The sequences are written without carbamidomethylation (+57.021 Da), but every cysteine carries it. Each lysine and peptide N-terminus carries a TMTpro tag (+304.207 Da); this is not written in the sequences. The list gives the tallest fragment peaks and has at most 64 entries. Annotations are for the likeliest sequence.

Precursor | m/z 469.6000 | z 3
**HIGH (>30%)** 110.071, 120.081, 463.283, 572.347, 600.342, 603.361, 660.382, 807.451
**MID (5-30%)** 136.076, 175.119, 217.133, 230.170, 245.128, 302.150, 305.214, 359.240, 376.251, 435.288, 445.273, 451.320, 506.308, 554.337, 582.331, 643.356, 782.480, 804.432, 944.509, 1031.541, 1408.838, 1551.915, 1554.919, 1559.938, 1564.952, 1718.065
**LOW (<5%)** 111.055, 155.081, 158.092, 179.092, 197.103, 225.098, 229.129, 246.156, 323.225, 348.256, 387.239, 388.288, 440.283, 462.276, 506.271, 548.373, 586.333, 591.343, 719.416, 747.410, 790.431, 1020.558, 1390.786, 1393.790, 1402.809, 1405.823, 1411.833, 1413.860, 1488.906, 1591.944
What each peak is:
| m/z | ion |
|---|---|
| 110.071 | immonium H |
| 120.081 | immonium F |
| 155.081 | int GP |
| 158.092 | y1-17 |
| 175.119 | y1 |
| 197.103 | int SH-28 |
| 217.133 | int PF-28 |
| 225.098 | int SH |
| 229.129 | y2-17 |
| 245.128 | int PF |
| 246.156 | y2 |
| 302.150 | int FGP |
| 305.214 | whole tag |
| 348.256 | a1 |
| 359.240 | y3 |
| 376.251 | b1 |
| 435.288 | a2 |
| 445.273 | b2-18 |
| 463.283 | b2 |
| 506.308 | y4 |
| 572.347 | a3 |
| 582.331 | b3-18 |
| 586.333 | y5-17 |
| 600.342 | b3 |
| 603.361 | y5 |
| 643.356 | y6-17 |
| 660.382 | y6 |
| 719.416 | a4 |
| 747.410 | b4 |
| 790.431 | y7-17 |
| 804.432 | b5 |
| 807.451 | y7 |
| 944.509 | y8 |
| 1031.541 | y9 |
Call: ASHFGPFIAR
Estimated confidence: very high, 99%
Alternatives: none found
Precursor mass error: -0.7 ppm
Bonds covered: 9 of 9
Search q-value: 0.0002
Source protein: Similar to 3110080A02Rik protein (Predicted) (Ttpal, A6JX39)
Taxon: Rattus norvegicus
Order taken from the database: none

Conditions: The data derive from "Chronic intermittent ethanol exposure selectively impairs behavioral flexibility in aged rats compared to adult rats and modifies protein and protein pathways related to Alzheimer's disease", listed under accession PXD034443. Organism: Rattus norvegicus. Recorded for this sample: material: hippocampus; time: young adult (8 weeks old at start); tmt mix: ethanol gavage and water gavage rats; fraction: 13. Digestion was done with trypsin. Measured on Q Exactive HF.